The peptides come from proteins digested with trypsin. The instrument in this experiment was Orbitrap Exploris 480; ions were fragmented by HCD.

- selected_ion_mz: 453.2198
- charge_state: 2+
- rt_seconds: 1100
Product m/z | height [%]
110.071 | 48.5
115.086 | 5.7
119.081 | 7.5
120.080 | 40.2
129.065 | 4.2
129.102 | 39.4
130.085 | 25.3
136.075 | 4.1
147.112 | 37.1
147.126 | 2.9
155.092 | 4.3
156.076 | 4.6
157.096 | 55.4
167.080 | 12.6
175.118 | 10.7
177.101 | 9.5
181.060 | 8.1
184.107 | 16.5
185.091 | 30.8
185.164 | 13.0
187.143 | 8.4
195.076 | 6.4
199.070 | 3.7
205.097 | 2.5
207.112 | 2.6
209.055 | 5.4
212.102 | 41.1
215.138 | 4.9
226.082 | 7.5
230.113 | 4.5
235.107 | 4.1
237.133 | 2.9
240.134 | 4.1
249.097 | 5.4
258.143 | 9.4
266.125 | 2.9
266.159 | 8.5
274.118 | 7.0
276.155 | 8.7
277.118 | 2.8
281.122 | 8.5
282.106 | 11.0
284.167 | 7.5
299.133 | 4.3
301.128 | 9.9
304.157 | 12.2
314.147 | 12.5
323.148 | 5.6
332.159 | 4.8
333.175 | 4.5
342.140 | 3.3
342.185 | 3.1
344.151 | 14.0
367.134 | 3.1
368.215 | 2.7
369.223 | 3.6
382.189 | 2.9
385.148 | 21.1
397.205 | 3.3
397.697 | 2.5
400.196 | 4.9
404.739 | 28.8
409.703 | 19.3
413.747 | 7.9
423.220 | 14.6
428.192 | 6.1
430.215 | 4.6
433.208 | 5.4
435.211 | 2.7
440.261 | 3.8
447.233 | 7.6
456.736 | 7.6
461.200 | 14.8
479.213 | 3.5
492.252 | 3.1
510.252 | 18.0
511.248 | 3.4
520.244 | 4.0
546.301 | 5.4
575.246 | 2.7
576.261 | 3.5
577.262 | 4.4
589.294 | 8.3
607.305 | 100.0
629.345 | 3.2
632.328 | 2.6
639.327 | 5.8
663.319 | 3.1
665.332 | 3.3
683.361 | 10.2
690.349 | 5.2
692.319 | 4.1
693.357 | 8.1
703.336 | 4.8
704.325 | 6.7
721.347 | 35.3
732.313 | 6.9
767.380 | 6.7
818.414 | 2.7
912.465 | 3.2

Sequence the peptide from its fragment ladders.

The precursor ion at m/z 453.2198 carries charge 2+, so its neutral mass is 904.425 Da.

Take water plus a proton (19.018) as the start and read the y series from the C-terminus:
y1 147.112: +128.094 = K
y2 276.155: +129.043 = E
y3 423.220: +147.065 = F
y4 510.252: +87.032 = S
y5 607.305: +97.053 = P
y6 721.347: +114.042 = N
Beyond the last y ion, up to the whole peptide (MH+): 184.09 = a gap (could be P + S, in either order)

The b-ion series, read from the N-terminus, with a start of 1.007 (one proton):
b2 185.091: +184.084 = a gap (could be P + S, in either order)
b3 299.133: +114.042 = N

What the steps support is [gap 184.084]NPSFEK; they leave the rest open.

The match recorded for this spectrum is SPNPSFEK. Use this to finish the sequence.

The gap of 184.084 is SP, calculated 184.085.
Calculated mass 904.429 Da; observed 904.425 Da.

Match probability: 0.99
Peaks accounted for:
m/z 147.112: y1
m/z 276.155: y2
m/z 423.220: y3
m/z 510.252: y4
m/z 607.305: y5
m/z 304.157: y5++
m/z 721.347: y6
m/z 409.703: y7++
m/z 185.091: b2
m/z 299.133: b3
m/z 129.102: y1-H2O
m/z 130.085: y1-NH3
m/z 258.143: y2-H2O
m/z 589.294: y5-H2O
m/z 703.336: y6-H2O
m/z 704.325: y6-NH3
m/z 167.080: b2-H2O
m/z 281.122: b3-H2O
m/z 282.106: b3-NH3
m/z 157.096: a2
m/z 184.107: internal-PN-CO
m/z 207.112: internal-SF-CO
m/z 212.102: internal-PN
m/z 235.107: internal-SF
m/z 277.118: internal-FE
m/z 314.147: internal-PSF-H2O
m/z 332.159: internal-PSF
m/z 461.200: internal-PSFE
m/z 120.080: imm F